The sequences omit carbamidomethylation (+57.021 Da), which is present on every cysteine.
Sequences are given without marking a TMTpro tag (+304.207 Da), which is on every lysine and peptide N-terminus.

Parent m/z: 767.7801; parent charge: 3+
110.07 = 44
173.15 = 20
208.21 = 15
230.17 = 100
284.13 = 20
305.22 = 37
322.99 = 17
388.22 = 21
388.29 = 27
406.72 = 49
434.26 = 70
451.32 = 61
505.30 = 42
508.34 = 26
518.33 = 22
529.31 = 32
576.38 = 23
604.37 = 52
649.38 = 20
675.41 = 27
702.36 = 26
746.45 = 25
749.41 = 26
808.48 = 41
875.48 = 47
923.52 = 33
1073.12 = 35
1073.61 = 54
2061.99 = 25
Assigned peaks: 451.32 = y1+, 808.48 = y4+, 923.52 = y5+, 434.26 = b1+, 505.30 = b2+, 604.37 = b3+, 675.41 = b4+, 746.45 = b5+, 875.48 = b6+, 576.38 = a3+, 305.22 = whole tag
Peptide call: EAVAAEAKDDELK 0.99
Modified residues: only the fixed ones; Mass error: +6.1 ppm; Share of listed intensity explained: 44%; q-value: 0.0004; Protein match: High mobility group nucleosome-binding domain-containing protein 5 (Hmgn5, Q9JL35); Location: 114-126; Order not fixed by the main ion series: A7-K8, D10-L12

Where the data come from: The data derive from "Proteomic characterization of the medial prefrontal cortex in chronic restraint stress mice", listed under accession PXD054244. The sample originates from Mus musculus. Sample details: material: medial prefrontal cortex. The peptides come from proteins digested with trypsin. Acquired on Orbitrap Fusion Lumos.